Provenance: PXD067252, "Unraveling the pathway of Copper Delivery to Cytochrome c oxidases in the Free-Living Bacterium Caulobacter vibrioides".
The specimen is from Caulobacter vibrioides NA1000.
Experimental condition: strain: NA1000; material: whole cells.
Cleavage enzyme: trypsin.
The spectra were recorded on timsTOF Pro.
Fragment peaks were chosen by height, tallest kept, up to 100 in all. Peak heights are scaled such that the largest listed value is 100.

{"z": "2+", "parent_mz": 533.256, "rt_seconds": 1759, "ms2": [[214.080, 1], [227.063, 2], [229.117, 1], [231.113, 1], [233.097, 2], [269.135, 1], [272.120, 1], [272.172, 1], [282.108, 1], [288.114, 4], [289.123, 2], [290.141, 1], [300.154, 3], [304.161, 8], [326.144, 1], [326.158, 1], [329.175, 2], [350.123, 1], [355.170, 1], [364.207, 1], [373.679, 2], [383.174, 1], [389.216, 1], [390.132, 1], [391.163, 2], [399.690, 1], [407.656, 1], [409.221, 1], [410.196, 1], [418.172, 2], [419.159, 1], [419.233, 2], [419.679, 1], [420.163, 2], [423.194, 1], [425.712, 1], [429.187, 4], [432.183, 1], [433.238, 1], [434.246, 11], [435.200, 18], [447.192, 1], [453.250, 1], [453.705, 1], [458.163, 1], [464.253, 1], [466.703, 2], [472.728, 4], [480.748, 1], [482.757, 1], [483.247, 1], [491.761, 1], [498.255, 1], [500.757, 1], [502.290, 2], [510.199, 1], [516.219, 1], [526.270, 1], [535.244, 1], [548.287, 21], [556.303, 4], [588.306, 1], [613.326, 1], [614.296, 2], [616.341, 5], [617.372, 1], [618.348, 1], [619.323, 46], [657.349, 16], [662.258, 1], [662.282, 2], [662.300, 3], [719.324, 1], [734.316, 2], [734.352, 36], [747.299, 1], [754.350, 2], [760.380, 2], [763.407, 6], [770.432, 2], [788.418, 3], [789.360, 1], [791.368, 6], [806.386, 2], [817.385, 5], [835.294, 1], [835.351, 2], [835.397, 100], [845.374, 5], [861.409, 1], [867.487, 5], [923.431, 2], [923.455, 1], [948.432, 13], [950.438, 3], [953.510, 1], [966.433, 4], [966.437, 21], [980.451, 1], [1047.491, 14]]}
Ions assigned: y2 +ER at 304.161, y3 +M at 435.200, y4 +L at 548.287, y5 +A at 619.323, y6 +D at 734.352, y7 +T at 835.397, y8 +M at 966.437, b2 +VM at 231.113, b4 +TD at 447.192, y3-NH3 at 418.172, y7-H2O at 817.385, y8-H2O at 948.432, b4-H2O at 429.187, int MT at 233.097, int DAL at 300.154, int MTDA at 419.159
Peptide call: VMTDALMER [very strong, 99%]
PTMs: none; Calculated mass: 1064.4995 Da; Backbone bonds with an ion: 7 of 8; Protein: Ribosome maturation factor RimP (rimP, B8GX01); Protein positions: 161-169; Taxon: Caulobacter vibrioides; Cleavage: one end was not made by the enzyme; Order not shown by the fragments: E8-R9